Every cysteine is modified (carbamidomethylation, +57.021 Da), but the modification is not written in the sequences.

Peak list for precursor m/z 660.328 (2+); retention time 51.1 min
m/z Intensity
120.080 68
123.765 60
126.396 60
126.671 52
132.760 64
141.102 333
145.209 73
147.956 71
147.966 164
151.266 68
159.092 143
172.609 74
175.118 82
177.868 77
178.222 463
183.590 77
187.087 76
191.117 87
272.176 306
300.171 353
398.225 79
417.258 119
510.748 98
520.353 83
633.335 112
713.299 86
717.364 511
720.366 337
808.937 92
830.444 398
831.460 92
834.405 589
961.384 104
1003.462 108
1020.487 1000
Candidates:
- LWWNSSEK(+114.04)R (very high, 99%)
Explained intensity: 49% | Cleavages seen: 6 of 8 | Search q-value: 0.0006 | Taxon: Homo sapiens | Residues the ladder does not order: L1-W2, S6-E7
Ions assigned:
y7+	1020.487
y6+	834.405
b2+	300.171
y5+	720.366
a2+	272.176
Imm-W	159.092
y2+	417.258
y4+	633.335
y7-NH3+	1003.462
y7++	510.748
y1+	175.118

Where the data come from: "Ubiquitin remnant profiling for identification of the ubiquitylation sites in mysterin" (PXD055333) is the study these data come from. The sample is from Homo sapiens. Sample details: strain: HEK293T; material: cells; genotype: mysterin RING finger mutant (H4014N) overexpression; extract: K-ε-GG ubiquitin remnant peptide enrichment. Proteolysis: trypsin. The mass spectrometer used was Orbitrap Fusion Lumos, with HCD as the fragmentation method.